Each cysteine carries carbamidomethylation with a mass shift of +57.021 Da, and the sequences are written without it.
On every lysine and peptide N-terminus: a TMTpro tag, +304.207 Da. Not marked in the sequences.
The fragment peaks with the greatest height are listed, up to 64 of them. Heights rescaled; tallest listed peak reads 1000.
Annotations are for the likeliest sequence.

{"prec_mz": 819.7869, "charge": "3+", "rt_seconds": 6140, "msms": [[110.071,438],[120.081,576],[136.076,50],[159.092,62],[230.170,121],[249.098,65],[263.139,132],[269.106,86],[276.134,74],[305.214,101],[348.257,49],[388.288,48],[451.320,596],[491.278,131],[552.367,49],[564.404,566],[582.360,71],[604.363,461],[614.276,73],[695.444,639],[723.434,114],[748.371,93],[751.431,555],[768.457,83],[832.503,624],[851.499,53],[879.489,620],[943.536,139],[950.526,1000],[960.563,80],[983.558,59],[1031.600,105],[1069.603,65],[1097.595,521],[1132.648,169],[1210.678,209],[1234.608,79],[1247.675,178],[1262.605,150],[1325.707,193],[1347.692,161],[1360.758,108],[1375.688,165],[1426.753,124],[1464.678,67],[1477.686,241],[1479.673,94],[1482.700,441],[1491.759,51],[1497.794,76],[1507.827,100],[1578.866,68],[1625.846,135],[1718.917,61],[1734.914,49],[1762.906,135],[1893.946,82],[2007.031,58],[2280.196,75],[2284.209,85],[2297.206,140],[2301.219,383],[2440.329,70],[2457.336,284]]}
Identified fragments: 451.320 y1 +K, 564.404 y2 +L, 695.444 y3 +M, 832.503 y4 +H, 960.563 y5 +Q, 1031.600 y6 +A, 1132.648 y7 +T, 1247.675 y8 +D, 1360.758 y9 +I, 1507.827 y10 +F, 1578.866 y11 +A, 491.278 b2 +GE, 604.363 b3 +L, 751.431 b4 +F, 879.489 b5 +Q, 950.526 b6 +A, 1097.595 b7 +F, 1210.678 b8 +I, 1325.707 b9 +D, 1426.753 b10 +T, 1497.794 b11 +A, 1625.846 b12 +Q, 1762.906 b13 +H, 1893.946 b14 +M, 2007.031 b15 +L, 943.536 y5-NH3, 723.434 a4, 851.499 a5, 1069.603 a7, 1734.914 a13, 2457.336 prec, 269.106 internal HM, 276.134 internal FQ, 110.071 Imm-H, 120.081 Imm-F, 305.214 whole tag
Assignment: GELFQAFIDTAQHMLK (confidence 99%)
PTMs: only the fixed ones
Chemical formula: C100[13C]14H179N23[15N]4O30S
Calculated mass: 2456.3383 Da
Error: +0.2 ppm
Explained intensity: 75%
Backbone bonds with an ion: 14 of 15
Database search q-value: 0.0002
Protein: Gamma-tubulin complex component (Tubgcp4, A6HPM6)
Residues: 366-381
Organism: Rattus norvegicus
Measured neutral mass: 2456.339 Da
Order not shown by the fragments: G1-E2

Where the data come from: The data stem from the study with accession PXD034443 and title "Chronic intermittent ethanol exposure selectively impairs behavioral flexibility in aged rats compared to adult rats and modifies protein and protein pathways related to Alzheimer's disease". Derived from Rattus norvegicus. Sample conditions: material: hippocampus; time: young adult (8 weeks old at start); tmt mix: ethanol gavage and water gavage rats; fraction: 23. The digest was prepared with trypsin. MS instrument: Q Exactive HF.